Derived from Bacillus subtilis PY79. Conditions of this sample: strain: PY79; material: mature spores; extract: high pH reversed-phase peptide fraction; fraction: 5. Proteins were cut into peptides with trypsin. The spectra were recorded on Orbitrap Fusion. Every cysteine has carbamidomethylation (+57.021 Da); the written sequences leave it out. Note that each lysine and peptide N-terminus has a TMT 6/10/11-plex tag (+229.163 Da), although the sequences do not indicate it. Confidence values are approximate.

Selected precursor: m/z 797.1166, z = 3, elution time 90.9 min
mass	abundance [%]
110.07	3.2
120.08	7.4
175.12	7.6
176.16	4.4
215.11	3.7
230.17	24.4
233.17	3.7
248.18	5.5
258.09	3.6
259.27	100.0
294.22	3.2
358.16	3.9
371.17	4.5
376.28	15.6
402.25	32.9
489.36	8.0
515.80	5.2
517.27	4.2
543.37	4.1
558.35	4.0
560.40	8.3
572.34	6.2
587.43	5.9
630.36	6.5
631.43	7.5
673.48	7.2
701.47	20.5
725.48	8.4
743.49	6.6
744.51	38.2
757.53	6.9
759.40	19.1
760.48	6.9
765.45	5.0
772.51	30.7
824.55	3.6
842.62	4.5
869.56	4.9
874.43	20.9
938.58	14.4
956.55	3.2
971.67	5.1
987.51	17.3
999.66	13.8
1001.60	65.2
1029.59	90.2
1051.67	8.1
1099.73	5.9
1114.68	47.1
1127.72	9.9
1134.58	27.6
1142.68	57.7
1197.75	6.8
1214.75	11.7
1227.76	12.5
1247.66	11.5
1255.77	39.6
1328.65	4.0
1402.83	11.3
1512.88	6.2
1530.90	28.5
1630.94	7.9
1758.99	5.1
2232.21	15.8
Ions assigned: 175.12: y(1) +R | 402.25: y(4) +AVG | 517.27: y(5) +D | 630.36: y(6) +I | 759.40: y(7) +E | 874.43: y(8) +D | 987.51: y(9) +I | 1134.58: y(10) +F | 1247.66: y(11) +I | 587.43: b(1) +K | 294.22: b(1)(2+) | 701.47: b(2) +N | 772.51: b(3) +A | 869.56: b(4) +P | 1029.59: b(5) +C | 1142.68: b(6) +L | 1255.77: b(7) +I | 1402.83: b(8) +F | 1630.94: b(10) +ID | 215.11: y(2)-NH3 | 673.48: a(2) | 744.51: a(3) | 1001.60: a(5) | 1114.68: a(6) | 1227.76: a(7) | 258.09: int. PC | 358.16: int. IDE | 371.17: int. PCL | 120.08: imm F | 230.17: whole tag
Matches:
  KNAPCLIFIDEIDAVGR (very strong, 99%)
Elemental formula: C101[13C]8H179N25[15N]2O30S; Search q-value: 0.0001; Precursor neutral mass: 2388.328 Da
Apparently also in the isolation window: KIGIEQSLSDVEAALK (3+, m/z 796.82): 376.28: y(1) | 489.36: y(2) | 560.40: y(3) | 631.43: y(4) | 757.53: b(3) | 760.48: y(5) | 999.66: b(5) | 1127.72: b(6) | 1214.75: b(7)